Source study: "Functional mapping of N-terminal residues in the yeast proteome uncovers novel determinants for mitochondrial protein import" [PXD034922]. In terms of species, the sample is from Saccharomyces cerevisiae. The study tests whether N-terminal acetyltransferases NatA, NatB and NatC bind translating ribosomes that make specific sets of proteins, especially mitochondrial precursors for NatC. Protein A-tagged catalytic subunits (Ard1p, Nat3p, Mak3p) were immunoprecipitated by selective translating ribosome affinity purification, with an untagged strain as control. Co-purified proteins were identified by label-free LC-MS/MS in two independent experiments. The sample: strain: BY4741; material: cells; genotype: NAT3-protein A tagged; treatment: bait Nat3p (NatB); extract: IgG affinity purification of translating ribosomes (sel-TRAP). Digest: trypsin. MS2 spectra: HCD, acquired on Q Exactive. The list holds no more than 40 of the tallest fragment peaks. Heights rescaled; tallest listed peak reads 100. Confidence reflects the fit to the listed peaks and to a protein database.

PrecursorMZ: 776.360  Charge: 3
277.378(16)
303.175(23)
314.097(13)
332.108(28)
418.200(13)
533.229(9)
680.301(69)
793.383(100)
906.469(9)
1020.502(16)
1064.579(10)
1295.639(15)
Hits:
* DSEINADGVMFQNIIFDDGAR (prob. 90%)
Formula: C99H151N27O36S | Explained intensity: 92% | Backbone bonds with an ion: 9 of 20
Peak assignments:
mz,ion
303.175,y3+
314.097,b3-H2O+
332.108,b3+
418.200,y4+
533.229,y5+
680.301,y6+
793.383,y7+
906.469,y8+
1020.502,y9+
1295.639,y11+